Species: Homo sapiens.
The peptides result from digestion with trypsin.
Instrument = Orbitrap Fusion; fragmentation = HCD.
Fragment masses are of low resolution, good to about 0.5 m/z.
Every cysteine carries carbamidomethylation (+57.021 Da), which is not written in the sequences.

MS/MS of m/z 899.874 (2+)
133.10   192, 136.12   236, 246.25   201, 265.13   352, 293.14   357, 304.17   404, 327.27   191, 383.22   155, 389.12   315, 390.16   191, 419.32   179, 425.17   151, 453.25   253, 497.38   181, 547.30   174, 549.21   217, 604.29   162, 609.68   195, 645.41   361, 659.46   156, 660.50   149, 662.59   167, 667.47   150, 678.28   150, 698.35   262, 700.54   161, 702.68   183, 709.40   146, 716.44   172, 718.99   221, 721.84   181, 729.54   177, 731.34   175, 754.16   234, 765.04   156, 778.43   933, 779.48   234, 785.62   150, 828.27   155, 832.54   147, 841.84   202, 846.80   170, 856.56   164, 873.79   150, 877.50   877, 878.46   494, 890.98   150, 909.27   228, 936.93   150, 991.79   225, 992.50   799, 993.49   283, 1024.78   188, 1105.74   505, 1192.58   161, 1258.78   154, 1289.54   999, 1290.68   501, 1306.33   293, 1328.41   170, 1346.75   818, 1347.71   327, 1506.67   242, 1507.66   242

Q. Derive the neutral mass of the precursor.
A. The expression (m/z − 1.00728) × 2 evaluates to 1797.733 Da.

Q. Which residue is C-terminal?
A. Arginine (R).

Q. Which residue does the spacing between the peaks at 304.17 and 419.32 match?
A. The residue mass of aspartate (D) is 115.03, which matches the gap of 115.15.

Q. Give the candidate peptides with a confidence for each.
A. YECGPSLDVCAQDER
Confidence: confident, 99%

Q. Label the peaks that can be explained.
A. 265.13 -> a2 | 293.14 -> b2 | 304.17 -> y2 | 419.32 -> y3 | 425.17 -> a3 | 453.25 -> b3 | 547.30 -> y4 | 645.41 -> y11 2+ | 754.16 -> y13 2+ | 778.43 -> y6 | 779.48 -> y6 M+1 | 877.50 -> y7 | 878.46 -> y7 M+1 | 890.98 -> precursor-H2O 2+ | 992.50 -> y8 | 993.49 -> y8 M+1 | 1105.74 -> y9 | 1192.58 -> y10 | 1289.54 -> y11 | 1290.68 -> y11 M+1 | 1346.75 -> y12 | 1347.71 -> y12 M+1 | 1506.67 -> y13 | 1507.66 -> y13 M+1

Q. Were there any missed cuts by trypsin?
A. No, none.